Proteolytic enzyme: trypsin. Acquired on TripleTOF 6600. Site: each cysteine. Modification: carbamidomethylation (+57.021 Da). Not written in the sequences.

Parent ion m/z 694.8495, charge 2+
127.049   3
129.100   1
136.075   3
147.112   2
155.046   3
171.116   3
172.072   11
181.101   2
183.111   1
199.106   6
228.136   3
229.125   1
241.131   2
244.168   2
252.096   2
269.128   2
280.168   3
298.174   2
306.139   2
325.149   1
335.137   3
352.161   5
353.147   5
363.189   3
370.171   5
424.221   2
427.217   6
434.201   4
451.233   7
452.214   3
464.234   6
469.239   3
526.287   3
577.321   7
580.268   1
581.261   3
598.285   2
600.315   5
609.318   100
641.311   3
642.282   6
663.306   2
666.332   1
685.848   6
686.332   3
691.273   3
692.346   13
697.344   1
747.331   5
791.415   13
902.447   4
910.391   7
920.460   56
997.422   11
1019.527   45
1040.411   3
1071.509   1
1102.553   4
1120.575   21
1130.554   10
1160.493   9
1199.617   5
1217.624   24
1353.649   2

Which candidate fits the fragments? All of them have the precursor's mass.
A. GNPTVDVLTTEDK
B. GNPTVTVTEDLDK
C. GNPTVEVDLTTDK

Candidate C: GNPTVEVDLTTDK. Counting the matched b and y ions gives 11 for A, 11 for B and 18 for C.

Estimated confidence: confident, 99%
Identified fragments: 147.112 y1 | 155.046 b2-NH3 | 172.072 b2 | 199.106 int(PT) | 241.131 a3 | 252.096 b3-NH3 | 269.128 b3 | 280.168 int(PTV-H2O) | 298.174 int(PTV) | 352.161 b4-H2O | 353.147 b4-NH3 | 363.189 y3 | 370.171 b4 | 427.217 int(PTVE) | 451.233 b5-H2O | 452.214 b5-NH3 | 464.234 y4 | 469.239 b5 | 526.287 int(PTVEV) | 577.321 y5 | 580.268 b6-H2O | 581.261 b6-NH3 | 598.285 b6 | 600.315 y11-H2O++ | 609.318 y11++ | 641.311 int(PTVEVD) | 666.332 y12++ | 685.848 precursor-H2O++ | 686.332 precursor-NH3++ | 692.346 y6 | 697.344 b7 | 791.415 y7 | 902.447 y8-H2O | 920.460 y8 | 1019.527 y9 | 1102.553 y10-H2O | 1120.575 y10 | 1199.617 y11-H2O | 1217.624 y11